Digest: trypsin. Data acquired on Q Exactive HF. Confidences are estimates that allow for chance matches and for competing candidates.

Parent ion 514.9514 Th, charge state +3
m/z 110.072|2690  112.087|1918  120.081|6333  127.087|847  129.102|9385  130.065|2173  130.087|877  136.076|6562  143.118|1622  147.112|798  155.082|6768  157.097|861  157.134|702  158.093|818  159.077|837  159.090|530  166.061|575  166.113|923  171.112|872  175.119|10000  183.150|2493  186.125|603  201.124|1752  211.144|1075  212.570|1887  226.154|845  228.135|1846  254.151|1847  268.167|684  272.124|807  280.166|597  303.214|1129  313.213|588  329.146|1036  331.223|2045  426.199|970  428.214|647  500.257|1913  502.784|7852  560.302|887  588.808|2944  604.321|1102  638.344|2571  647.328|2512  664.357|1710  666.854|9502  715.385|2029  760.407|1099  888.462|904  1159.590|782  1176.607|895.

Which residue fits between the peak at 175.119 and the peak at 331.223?
The spacing of 156.104 matches arginine (R), whose residue mass is 156.101.

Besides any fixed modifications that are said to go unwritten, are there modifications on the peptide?
No, nothing to report.

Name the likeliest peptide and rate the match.
LPGVGDVQIFGERR 99%

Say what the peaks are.
112.087 immonium R-NH3 | 120.081 immonium F | 127.087 internal-PG-CO | 129.102 internal-GV-CO | 155.082 internal-PG | 157.097 internal-GV | 158.093 y1-NH3 | 166.113 y2++ | 175.119 y1 | 183.150 a2 | 211.144 b2 | 228.135 internal-VQ | 254.151 internal-PGV | 268.167 b3 | 272.124 internal-VGD | 329.146 internal-GVGD | 331.223 y2 | 426.199 internal-PGVGD | 500.257 y4-NH3 | 502.784 y8++ | 560.302 y9++ | 588.808 y10++ | 638.344 b7 | 647.328 y5-NH3 | 664.357 y5 | 666.854 y12++ | 715.385 y13++ | 760.407 y6-NH3 | 888.462 y7-NH3 | 1159.590 y10-NH3 | 1176.607 y10

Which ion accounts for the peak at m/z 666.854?
m/z 666.854 is labelled y12++, which refers to the last 12 residues (GVGDVQIFGERR), charge 2+.

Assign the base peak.
The signal at m/z 175.119 corresponds to y1, namely the last residue (R), charge 1+.

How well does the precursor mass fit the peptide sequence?
Theoretical m/z 514.9511; mass error +0.6 ppm.

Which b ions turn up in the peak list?
b2, b3 and b7.